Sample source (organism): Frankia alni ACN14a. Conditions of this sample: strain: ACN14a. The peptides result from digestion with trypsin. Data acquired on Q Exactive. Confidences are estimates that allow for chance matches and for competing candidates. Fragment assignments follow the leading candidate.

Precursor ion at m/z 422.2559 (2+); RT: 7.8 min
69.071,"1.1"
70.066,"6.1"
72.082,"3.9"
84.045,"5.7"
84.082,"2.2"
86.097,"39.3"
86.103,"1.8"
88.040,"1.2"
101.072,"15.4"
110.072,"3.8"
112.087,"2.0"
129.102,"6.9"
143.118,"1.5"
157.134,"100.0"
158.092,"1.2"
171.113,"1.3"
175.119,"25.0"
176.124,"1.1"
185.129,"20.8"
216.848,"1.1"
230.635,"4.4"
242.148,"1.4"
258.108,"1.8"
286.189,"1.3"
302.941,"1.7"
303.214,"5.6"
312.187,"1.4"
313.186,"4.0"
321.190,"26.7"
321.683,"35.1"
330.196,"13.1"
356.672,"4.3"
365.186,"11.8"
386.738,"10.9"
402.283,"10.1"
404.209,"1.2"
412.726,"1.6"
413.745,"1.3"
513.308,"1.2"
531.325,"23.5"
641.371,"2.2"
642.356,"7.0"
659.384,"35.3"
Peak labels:
72.082: imm V
84.045: imm E-H2O
84.082: imm K-NH3
86.097: imm L/I
101.072: imm Q
112.087: imm R-NH3
157.134: a2
158.092: y1-NH3
175.119: y1
176.124: y1 13C
185.129: b2
242.148: internal-IQ
258.108: internal-QE
286.189: y2-NH3
303.214: y2
313.186: b3
321.190: y5-H2O++
321.683: y5-NH3++
330.196: y5++
386.738: y6++
402.283: y3
413.745: p-NH3++
531.325: y4
641.371: y5-H2O
642.356: y5-NH3
659.384: y5
Suggested sequence: AIQEVKR
Certainty: 99%
Modifications: none
Chemical formula: C36H66N12O11
Precursor mass error: -0.2 ppm
Matched intensity: 88%
Bonds covered: 6 of 6
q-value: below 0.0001
Protein: Succinate dehydrogenase iron-sulfur subunit (sdhB, Q0RRH0)
Protein positions: 240-246
Neutral mass: 842.497 Da